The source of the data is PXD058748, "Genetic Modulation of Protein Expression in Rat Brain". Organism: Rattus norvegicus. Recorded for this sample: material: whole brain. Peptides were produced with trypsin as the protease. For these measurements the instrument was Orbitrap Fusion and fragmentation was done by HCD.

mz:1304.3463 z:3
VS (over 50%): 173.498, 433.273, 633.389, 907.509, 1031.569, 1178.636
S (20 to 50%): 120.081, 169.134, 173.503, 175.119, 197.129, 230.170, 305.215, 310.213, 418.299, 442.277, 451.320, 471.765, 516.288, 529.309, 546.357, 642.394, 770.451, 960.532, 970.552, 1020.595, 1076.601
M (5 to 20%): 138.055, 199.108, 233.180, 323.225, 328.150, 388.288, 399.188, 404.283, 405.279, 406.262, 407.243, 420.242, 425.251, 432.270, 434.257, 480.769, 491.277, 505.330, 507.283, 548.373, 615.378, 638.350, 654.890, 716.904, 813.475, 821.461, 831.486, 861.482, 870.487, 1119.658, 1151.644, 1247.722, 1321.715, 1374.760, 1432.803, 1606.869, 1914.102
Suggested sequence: [TMTpro]-QLSPTEAFPVLVGDM[Oxidation]DNSGSLNAQVIHQLSPGLR (prob. 99%)
Explained intensity: 59%
Cleavages seen: 18 of 33
From protein: Mitochondrial import receptor subunit TOM40 homolog (Tomm40, Q75Q40)
Species: Rattus norvegicus
Neutral mass: 3910.017 Da
Order not shown by the fragments: P4-T5, P9-V10, L11-L21, N22-A23, P31-L33
Annotation: 120.081 is immonium F, 169.134 is internal PV-CO, 175.119 is y1, 197.129 is internal PV, 199.108 is internal PT, 305.215 is whole tag, 310.213 is internal PVL, 328.150 is internal PTE, 399.188 is internal PTEA, 405.279 is a1, 425.251 is y4-NH3, 433.273 is b1, 442.277 is y4, 529.309 is y5, 546.357 is b2, 615.378 is b3-H2O, 633.389 is b3, 642.394 is y6, 716.904 is y13 2+, 770.451 is y7, 813.475 is b5-H2O, 831.486 is b5, 907.509 is y8, 960.532 is b6, 1020.595 is y9, 1031.569 is b7, 1119.658 is y10, 1178.636 is b8, 1247.722 is y11, 1374.760 is b10, 1432.803 is y13